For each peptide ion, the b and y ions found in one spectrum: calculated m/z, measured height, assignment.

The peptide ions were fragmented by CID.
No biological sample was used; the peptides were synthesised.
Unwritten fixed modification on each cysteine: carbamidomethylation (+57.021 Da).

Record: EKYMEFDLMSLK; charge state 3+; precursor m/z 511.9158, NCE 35
* (147.113,3) y1
* (211.108,3) b3 2+
* (239.638,11) y4 2+
* (258.145,1) b2
* (260.197,9) y2
* (276.628,2) b4 2+
* (296.180,24) y5 2+
* (341.149,5) b5 2+
* (347.229,51) y3
* (353.694,23) y6 2+
* (414.683,9) b6 2+
* (427.228,98) y7 2+
* (472.197,10) b7 2+
* (478.269,100) y4
* (491.749,12) y8 2+
* (528.739,8) b8 2+
* (552.249,3) b4
* (557.270,2) y9 2+
* (591.353,61) y5
* (594.259,6) b9 2+
* (637.775,16) b10 2+
* (638.801,10) y10 2+
* (681.291,36) b5
* (694.317,6) b11 2+
* (702.849,5) y11 2+
* (706.380,95) y6
* (828.360,2) b6
* (853.449,38) y7
* (943.387,5) b7
* (982.491,2) y8
* (1056.471,1) b8

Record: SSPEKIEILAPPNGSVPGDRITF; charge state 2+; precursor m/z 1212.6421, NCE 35
* (536.319,6) y4
* (642.346,3) b6
* (771.388,2) b7
* (805.420,20) y7
* (884.472,6) b8
* (904.489,2) y8
* (991.521,2) y9
* (997.556,11) b9
* (1012.562,4) y19 2+
* (1048.542,2) y10
* (1068.594,45) b10
* (1079.579,4) b21 2+
* (1125.610,8) y21 2+
* (1130.103,4) b22 2+
* (1162.585,3) y11
* (1165.646,2) b11
* (1259.638,3) y12
* (1356.691,100) y13
* (1427.728,21) y14
* (1540.812,13) y15
* (1619.864,11) b16
* (1653.896,4) y16
* (1782.938,4) y17
* (1888.965,2) b19
* (1896.023,2) y18

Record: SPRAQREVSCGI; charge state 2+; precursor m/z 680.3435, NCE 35
* (341.193,13) b3
* (349.154,42) y3
* (410.703,3) y7 2+
* (412.230,8) b4
* (413.220,33) b7 2+
* (436.186,20) y4
* (462.754,15) b8 2+
* (474.732,6) y8 2+
* (506.270,16) b9 2+
* (510.251,3) y9 2+
* (535.254,8) y5
* (540.289,26) b5
* (586.285,28) b10 2+
* (588.301,100) y10 2+
* (614.796,71) b11 2+
* (636.828,29) y11 2+
* (664.297,9) y6
* (696.390,15) b6
* (820.398,14) y7
* (825.433,2) b7
* (924.501,2) b8
* (948.457,17) y8
* (1019.494,69) y9
* (1228.585,3) b11

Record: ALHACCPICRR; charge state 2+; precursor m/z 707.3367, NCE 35
* (277.131,4) b5 2+
* (322.187,98) b3
* (331.220,4) y2
* (351.197,6) y5 2+
* (357.147,2) b6 2+
* (393.224,47) b4
* (431.213,11) y6 2+
* (462.215,6) b8 2+
* (491.251,9) y3
* (511.228,21) y7 2+
* (546.747,38) y8 2+
* (553.255,38) b5
* (604.335,4) y4
* (615.276,100) y9 2+
* (620.281,17) b10 2+
* (671.818,19) y10 2+
* (701.388,6) y5
* (713.286,21) b6
* (810.339,4) b7
* (861.418,17) y6
* (923.423,30) b8
* (1021.449,6) y7
* (1083.453,19) b9
* (1092.486,9) y8
* (1239.554,89) b10

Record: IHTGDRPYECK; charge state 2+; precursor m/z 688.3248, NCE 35
* (251.150,33) b2
* (307.143,22) y2
* (352.198,9) b3
* (436.186,1) y3
* (470.735,1) b8 2+
* (524.246,21) b5
* (535.257,3) b9 2+
* (563.253,18) y9 2+
* (599.249,2) y4
* (615.272,37) b10 2+
* (631.783,42) y10 2+
* (680.347,100) b6
* (696.302,8) y5
* (852.403,41) y6
* (940.464,4) b8
* (967.430,3) y7
* (1024.452,21) y8
* (1069.506,44) b9
* (1125.499,72) y9
* (1229.537,3) b10

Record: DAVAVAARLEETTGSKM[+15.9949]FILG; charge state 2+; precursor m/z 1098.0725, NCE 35
* (357.177,7) b4
* (598.320,7) b7
* (724.406,13) y6
* (736.373,7) b15 2+
* (754.421,33) b8
* (811.438,7) y7
* (867.505,33) b9
* (868.460,27) y8
* (870.453,7) y16 2+
* (873.938,20) b17 2+
* (919.988,7) y17 2+
* (947.472,33) b18 2+
* (955.506,7) y18 2+
* (969.507,13) y9
* (996.547,100) b10
* (1004.014,27) b19 2+
* (1005.040,60) y19 2+
* (1040.559,67) y20 2+
* (1060.556,53) b20 2+
* (1070.555,40) y10
* (1125.590,100) b11
* (1199.598,13) y11
* (1226.638,60) b12
* (1327.685,67) b13
* (1328.640,27) y12
* (1384.707,40) b14
* (1441.724,7) y13
* (1471.739,60) b15
* (1599.834,33) b16